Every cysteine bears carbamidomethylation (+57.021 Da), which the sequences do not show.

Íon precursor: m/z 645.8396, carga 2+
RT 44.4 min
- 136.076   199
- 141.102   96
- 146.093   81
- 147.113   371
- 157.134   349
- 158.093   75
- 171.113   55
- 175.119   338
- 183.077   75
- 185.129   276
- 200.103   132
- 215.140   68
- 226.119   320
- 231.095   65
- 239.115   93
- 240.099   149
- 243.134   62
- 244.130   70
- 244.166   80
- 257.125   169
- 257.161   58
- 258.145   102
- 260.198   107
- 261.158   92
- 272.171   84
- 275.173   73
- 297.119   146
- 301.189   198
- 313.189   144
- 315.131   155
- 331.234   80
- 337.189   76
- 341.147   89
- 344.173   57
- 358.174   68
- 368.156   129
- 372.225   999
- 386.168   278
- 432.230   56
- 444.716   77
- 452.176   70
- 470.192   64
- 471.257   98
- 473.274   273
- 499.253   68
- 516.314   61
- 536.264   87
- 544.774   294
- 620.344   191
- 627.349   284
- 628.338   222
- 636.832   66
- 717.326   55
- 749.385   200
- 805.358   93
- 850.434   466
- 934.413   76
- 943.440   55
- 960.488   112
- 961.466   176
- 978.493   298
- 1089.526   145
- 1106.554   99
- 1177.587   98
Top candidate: LAQQTEFTPQK, almost certain
Modifications: none; Calculated mass: 1289.6616 Da; Intensity explained: 56%; Bonds covered: 10 of 10; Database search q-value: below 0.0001; Source protein: phenylalanine--tRNA ligase (FRSA, E0D4V6); Observed mass: 1289.665 Da
Ions assigned: 147.113 y1+ | 157.134 a2+ | 185.129 b2+ | 200.103 int. AQ | 226.119 int. PQ | 257.125 int. QQ | 257.161 y2-H2O+ | 258.145 y2-NH3+ | 275.173 y2+ | 313.189 b3+ | 358.174 int. QQT | 372.225 y3+ | 473.274 y4+ | 544.774 y9-H2O++ | 620.344 y5+ | 636.832 precursor-H2O++ | 749.385 y6+ | 850.434 y7+ | 960.488 y8-H2O+ | 961.466 y8-NH3+ | 978.493 y8+ | 1089.526 y9-NH3+ | 1106.554 y9+ | 1177.587 y10+

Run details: This one is from Bombyx mori. Proteins were cut into peptides with trypsin. MS instrument: Orbitrap Exploris 480 | fragmentation: HCD.